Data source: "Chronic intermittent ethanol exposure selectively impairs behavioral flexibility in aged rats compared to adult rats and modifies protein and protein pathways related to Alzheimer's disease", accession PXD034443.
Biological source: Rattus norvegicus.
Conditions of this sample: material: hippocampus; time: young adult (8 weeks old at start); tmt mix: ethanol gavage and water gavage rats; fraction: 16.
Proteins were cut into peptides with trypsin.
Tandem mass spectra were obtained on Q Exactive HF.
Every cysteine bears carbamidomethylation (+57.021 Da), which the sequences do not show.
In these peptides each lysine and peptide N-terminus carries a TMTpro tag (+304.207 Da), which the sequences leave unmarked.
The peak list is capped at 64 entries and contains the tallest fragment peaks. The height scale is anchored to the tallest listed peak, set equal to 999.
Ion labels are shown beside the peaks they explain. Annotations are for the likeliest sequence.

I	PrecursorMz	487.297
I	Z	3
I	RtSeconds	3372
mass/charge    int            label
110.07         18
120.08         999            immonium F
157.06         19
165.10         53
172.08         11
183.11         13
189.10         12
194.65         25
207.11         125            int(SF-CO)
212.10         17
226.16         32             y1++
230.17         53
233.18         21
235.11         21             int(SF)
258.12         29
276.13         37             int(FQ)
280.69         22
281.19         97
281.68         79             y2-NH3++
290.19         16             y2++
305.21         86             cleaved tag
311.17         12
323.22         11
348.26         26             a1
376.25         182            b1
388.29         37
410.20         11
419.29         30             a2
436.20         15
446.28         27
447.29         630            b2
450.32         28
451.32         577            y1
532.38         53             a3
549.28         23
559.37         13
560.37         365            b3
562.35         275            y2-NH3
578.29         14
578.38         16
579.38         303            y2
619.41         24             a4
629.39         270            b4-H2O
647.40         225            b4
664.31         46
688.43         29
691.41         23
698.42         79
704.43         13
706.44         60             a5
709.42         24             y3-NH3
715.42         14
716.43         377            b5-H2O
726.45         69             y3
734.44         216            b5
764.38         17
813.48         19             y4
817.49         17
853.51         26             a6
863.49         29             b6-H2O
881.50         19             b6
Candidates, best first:
* AALSSFQK (confidence 0.99)
Mods: only the fixed ones | Calculated monoisotopic mass: 1458.8692 Da | Intensity explained: 86% | Bond coverage: 7 of 7 | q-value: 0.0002 | Protein's organism: Rattus norvegicus | Observed mass: 1458.869 Da